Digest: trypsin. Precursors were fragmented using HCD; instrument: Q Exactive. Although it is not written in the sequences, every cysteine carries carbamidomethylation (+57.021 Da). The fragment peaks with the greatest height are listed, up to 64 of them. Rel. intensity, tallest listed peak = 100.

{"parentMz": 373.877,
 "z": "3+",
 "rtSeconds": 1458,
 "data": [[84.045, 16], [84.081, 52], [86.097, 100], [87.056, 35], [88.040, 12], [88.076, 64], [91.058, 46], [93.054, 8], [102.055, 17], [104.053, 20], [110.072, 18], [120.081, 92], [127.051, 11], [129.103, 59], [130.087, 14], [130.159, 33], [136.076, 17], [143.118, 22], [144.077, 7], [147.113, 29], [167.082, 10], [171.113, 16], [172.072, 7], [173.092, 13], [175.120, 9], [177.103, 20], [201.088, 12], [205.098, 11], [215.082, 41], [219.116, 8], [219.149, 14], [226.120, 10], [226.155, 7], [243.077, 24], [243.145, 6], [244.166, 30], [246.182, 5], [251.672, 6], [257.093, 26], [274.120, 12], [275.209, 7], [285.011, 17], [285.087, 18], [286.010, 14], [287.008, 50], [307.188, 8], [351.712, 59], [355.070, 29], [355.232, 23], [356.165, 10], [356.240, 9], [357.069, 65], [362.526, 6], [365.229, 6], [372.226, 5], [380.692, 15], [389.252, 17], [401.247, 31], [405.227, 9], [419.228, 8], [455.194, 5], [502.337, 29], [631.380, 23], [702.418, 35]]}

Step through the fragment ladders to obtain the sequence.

Precursor m/z = 373.877, charge = 3+, neutral mass = 1118.609 Da.

y ladder, starting at 19.018 for water plus a proton, read from the C-terminus:
y1 147.113: +128.095 = K
y2 275.209: +128.096 = K
y3 389.252: +114.043 = N
y4 502.337: +113.085 = L/I
y5 631.380: +129.043 = E
y6 702.418: +71.038 = A
What remains between the final y ion and the whole peptide (MH+)? 417.20 = an unresolved gap

Result: (417.20 Da)AELNKK, incomplete where a mass is shown. Each L may be isoleucine.

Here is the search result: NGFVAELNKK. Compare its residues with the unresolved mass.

NGFV accounts for the 417.20 gap (calc. 417.201).
The whole peptide comes to 1118.608 Da, against 1118.609 measured.

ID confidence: 99%
Interpreted peaks:
84.045 → imm E-H2O
84.081 → imm K-NH3
86.097 → imm L/I
87.056 → a1+
102.055 → imm E
120.081 → imm F
129.103 → y1-H2O+
130.087 → y1-NH3+
144.077 → a2+
147.113 → y1+
172.072 → b2+
251.672 → y4++
275.209 → y2+
307.188 → y5-H2O++
351.712 → y6++
372.226 → y3-NH3+
389.252 → y3+
401.247 → y7++
502.337 → y4+
631.380 → y5+
702.418 → y6+